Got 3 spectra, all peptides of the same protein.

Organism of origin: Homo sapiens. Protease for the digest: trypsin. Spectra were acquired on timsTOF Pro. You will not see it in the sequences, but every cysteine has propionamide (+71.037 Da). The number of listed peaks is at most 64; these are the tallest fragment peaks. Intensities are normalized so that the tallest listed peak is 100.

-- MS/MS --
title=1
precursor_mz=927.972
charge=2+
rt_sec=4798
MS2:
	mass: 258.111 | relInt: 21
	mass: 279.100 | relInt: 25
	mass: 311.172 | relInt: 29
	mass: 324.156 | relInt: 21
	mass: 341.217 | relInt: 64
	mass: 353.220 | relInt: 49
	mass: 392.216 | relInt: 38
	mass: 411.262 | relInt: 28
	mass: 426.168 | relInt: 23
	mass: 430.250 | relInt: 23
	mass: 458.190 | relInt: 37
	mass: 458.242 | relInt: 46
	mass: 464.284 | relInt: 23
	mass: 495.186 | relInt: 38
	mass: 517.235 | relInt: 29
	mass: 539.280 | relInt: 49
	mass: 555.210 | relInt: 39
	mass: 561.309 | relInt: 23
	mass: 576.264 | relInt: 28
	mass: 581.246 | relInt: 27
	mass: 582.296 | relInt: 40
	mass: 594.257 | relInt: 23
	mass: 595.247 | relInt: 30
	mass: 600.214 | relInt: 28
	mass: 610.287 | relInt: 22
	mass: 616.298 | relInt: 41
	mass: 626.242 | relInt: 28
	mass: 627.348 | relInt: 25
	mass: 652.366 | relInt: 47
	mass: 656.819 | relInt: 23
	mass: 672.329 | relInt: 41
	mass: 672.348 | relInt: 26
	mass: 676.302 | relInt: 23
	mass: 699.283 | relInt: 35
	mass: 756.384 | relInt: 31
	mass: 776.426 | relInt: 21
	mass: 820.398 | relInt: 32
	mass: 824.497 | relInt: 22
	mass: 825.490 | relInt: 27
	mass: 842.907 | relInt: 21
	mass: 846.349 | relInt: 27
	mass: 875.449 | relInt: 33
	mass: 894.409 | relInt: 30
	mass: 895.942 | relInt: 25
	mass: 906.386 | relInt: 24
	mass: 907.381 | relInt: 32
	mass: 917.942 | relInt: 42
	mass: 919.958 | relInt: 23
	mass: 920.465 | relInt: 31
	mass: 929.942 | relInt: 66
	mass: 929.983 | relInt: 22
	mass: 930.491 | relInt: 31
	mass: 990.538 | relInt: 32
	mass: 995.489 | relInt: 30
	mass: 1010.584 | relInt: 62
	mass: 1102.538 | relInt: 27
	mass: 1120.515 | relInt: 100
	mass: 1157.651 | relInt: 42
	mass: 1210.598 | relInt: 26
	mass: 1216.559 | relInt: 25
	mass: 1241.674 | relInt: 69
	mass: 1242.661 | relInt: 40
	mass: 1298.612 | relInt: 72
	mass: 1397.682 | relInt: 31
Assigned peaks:
* 392.216 = y4
* 430.250 = a4
* 458.242 = b4
* 539.280 = y5
* 652.366 = y6
* 672.329 = b6
* 842.907 = y15 2+
* 995.489 = y9
* 1298.612 = y12
* 1397.682 = y13
Top hit: AVLCVDSTDDLLFTGSK
Certainty: 0.99

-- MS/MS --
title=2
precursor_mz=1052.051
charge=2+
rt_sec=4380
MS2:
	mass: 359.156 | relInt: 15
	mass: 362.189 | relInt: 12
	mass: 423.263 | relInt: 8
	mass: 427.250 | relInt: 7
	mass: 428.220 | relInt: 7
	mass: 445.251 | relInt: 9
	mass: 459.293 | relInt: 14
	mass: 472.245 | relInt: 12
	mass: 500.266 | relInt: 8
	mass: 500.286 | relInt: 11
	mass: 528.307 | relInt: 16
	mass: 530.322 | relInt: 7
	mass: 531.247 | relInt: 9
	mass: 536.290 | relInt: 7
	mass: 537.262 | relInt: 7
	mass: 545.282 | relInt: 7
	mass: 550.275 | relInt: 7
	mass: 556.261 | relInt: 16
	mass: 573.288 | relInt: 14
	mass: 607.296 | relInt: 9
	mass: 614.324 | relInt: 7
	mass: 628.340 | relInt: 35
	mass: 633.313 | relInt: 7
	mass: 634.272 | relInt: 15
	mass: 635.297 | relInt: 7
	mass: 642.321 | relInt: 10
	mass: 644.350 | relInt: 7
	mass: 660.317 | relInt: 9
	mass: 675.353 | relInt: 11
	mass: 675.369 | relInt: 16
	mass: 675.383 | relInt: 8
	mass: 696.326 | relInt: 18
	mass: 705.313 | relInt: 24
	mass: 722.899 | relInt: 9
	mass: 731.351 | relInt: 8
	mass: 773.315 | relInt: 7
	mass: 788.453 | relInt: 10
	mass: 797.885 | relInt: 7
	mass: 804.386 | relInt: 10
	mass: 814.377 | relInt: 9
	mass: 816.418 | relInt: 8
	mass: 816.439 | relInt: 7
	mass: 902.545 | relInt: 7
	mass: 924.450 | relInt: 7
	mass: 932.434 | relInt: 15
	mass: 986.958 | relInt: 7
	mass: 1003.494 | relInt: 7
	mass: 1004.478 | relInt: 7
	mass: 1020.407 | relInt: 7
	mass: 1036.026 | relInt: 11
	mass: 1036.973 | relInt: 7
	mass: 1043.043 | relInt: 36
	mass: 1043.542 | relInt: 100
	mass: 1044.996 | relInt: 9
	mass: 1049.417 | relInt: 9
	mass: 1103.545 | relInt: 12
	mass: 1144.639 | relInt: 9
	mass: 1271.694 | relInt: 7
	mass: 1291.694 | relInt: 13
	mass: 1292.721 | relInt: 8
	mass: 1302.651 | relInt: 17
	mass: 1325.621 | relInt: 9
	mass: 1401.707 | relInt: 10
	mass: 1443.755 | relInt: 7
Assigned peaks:
* 359.156 = b3
* 472.245 = b4
* 528.307 = y4
* 556.261 = b5-NH3
* 573.288 = b5
* 642.321 = b6-H2O
* 660.317 = b6
* 675.369 = y5
* 731.351 = b7
* 788.453 = y6
* 816.439 = y14 2+
* 1043.043 = prec-H2O 2+
* 1043.542 = prec-NH3 2+
* 1271.694 = y10
* 1443.755 = y12
Top hit: QTEITSATQNQLLFHMLK
Certainty: 0.99

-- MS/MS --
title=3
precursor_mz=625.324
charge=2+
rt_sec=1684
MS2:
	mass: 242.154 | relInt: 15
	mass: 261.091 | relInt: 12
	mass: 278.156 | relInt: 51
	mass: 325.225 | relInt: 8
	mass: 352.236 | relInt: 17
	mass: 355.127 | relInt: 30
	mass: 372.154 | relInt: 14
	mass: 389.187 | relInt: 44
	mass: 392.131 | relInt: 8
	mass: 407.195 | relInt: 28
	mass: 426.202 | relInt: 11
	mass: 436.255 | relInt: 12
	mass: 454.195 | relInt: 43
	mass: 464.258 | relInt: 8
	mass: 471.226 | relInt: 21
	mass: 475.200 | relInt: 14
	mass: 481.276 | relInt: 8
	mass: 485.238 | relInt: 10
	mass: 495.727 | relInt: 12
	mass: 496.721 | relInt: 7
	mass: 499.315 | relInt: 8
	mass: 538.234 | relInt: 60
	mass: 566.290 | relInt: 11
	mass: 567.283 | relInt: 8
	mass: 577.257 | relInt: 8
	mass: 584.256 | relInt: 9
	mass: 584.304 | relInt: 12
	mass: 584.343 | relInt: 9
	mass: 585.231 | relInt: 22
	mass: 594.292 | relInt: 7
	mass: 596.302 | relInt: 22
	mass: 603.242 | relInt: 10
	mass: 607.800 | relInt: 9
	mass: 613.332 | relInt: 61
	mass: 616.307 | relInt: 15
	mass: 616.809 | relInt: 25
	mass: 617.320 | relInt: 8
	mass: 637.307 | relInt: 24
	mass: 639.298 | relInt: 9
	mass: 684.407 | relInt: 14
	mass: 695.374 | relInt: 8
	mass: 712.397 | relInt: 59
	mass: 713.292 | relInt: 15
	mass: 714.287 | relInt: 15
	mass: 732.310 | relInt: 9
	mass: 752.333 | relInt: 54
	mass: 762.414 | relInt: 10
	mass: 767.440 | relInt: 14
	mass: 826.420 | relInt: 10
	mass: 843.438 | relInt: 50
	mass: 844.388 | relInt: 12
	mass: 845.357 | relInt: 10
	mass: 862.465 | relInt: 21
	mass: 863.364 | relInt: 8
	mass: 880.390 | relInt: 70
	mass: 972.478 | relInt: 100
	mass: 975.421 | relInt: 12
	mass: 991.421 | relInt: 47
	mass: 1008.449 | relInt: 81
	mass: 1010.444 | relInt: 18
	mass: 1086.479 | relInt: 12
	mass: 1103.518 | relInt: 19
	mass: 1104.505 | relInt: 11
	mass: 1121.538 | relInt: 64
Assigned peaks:
* 261.091 = int ME
* 278.156 = y2
* 352.236 = b3-H2O
* 389.187 = y3-H2O
* 392.131 = int MEM
* 407.195 = y3
* 481.276 = b4-NH3
* 485.238 = int LQQD
* 495.727 = y8-H2O 2+
* 538.234 = y4
* 596.302 = b5-NH3
* 613.332 = b5
* 616.307 = prec-H2O 2+
* 616.809 = prec-NH3 2+
* 637.307 = y5
* 684.407 = a6
* 695.374 = b6-NH3
* 712.397 = b6
* 752.333 = y6
* 826.420 = b7-NH3
* 843.438 = b7
* 863.364 = y7-NH3
* 880.390 = y7
* 972.478 = b8
* 991.421 = y8-NH3
* 1008.449 = y8
* 1086.479 = b9-NH3
* 1103.518 = b9
* 1104.505 = y9-NH3
* 1121.538 = y9
Top hit: KLQQDVMEMK
Certainty: 0.99

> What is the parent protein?
Kinesin-like protein KIF21A (KIF21A, Q7Z4S6).